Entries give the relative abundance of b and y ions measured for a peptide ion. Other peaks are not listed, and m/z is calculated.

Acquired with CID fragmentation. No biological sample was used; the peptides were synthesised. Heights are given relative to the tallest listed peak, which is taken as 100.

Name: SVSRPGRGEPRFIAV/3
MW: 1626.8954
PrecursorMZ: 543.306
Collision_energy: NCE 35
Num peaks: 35
187.1077 5 b2+
189.1234 3 y2+
264.1505 1 b5++
274.1397 1 b3+
302.2074 1 y3+
303.1921 1 y5++
351.7185 1 y6++
370.7117 15 b7++
399.2225 7 b8++
416.2398 1 y7++
430.2408 12 b4+
449.2758 6 y4+
463.7438 100 b9++
512.2701 7 b10++
522.8011 3 y9++
527.2936 6 b5+
551.3118 1 y10++
584.3151 1 b6+
590.3207 5 b11++
599.8382 38 y11++
605.3770 3 y5+
663.8549 12 b12++
677.8887 2 y12++
702.4297 64 y6+
720.3969 3 b13++
721.4048 8 y13++
740.4162 1 b7+
755.9155 4 b14++
797.4377 1 b8+
831.4723 2 y7+
888.4938 9 y8+
926.4802 1 b9+
1023.5330 1 b10+
1101.6163 1 y10+
1198.6691 1 y11+

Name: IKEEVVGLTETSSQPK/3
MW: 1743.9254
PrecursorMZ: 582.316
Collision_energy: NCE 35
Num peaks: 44
186.1181 2 b3++
230.1317 1 y4++
242.1863 7 b2+
244.1656 41 y2+
273.6477 2 y5++
300.1736 2 b5++
324.1716 7 y6++
349.7078 3 b6++
371.2289 8 b3+
372.2242 13 y3+
378.2185 2 b7++
434.7606 20 b8++
439.2167 33 y8++
459.2562 55 y4+
485.2844 36 b9++
495.7588 14 y9++
500.2715 16 b4+
524.2695 22 y10++
546.2882 74 y5+
549.8057 42 b10++
573.8037 86 y11++
599.3399 19 b5+
600.3295 39 b11++
623.3379 5 y12++
643.8455 21 b12++
647.3359 89 y6+
687.3616 31 b13++
687.8592 31 y13++
698.4083 39 b6+
751.3909 100 b14++
752.3805 45 y14++
755.4298 19 b7+
776.3785 42 y7+
799.9172 10 b15++
816.4280 6 y15++
868.5139 34 b8+
877.4261 32 y8+
969.5615 12 b9+
990.5102 2 y9+
1047.5317 4 y10+
1098.6041 3 b10+
1199.6519 1 b11+
1373.7158 1 b13+
1374.7111 1 y13+

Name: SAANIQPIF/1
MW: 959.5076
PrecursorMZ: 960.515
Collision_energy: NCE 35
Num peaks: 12
279.1703 1 y2+
344.1565 13 b4+
376.2231 16 y3+
457.2405 48 b5+
504.2816 65 y4+
585.2991 100 b6+
617.3657 7 y5+
682.3519 10 b7+
731.4086 10 y6+
795.4359 68 b8+
802.4457 10 y7+
873.4828 2 y8+

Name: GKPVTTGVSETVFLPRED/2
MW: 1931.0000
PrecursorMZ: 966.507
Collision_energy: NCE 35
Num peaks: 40
283.1765 1 b3+
382.2449 3 b4+
414.2347 1 b9++
419.1885 3 y3+
483.2926 4 b5+
516.2413 100 y4+
529.2798 1 b11++
553.2798 1 y9++
584.3402 4 b6+
629.3253 46 y5+
641.3617 4 b7+
646.3301 1 y11++
652.3483 1 b13++
725.3646 1 y13++
740.4301 18 b8+
757.4167 2 b15++
776.3937 56 y6+
825.4227 2 y15++
827.4622 6 b9+
835.4672 9 b16++
873.9491 73 y16++
875.4622 18 y7+
899.9885 29 b17++
937.9965 5 y17++
956.5048 13 b10+
976.5098 25 y8+
1057.5524 8 b11+
1105.5524 18 y9+
1156.6208 24 b12+
1192.5845 81 y10+
1291.6528 18 y11+
1303.6892 31 b13+
1348.6743 42 y12+
1416.7733 70 b14+
1449.7220 30 y13+
1513.8260 2 b15+
1550.7697 36 y14+
1649.8381 3 y15+
1669.9271 1 b16+
1746.8909 17 y16+

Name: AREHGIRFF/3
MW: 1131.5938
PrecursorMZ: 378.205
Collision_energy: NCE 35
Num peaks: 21
114.5764 1 b2++
166.0863 12 y1+
291.6736 1 y4++
313.1547 4 y2+
320.1843 7 y5++
332.6799 4 b6++
357.1881 11 b3+
388.7137 11 y6++
410.7305 21 b7++
453.2350 3 y7++
469.2558 43 y3+
484.2647 9 b8++
494.2470 31 b4+
531.2856 4 y8++
551.2685 10 b5+
582.3398 27 y4+
639.3613 100 y5+
664.3525 1 b6+
776.4202 1 y6+
820.4537 1 b7+
905.4628 1 y7+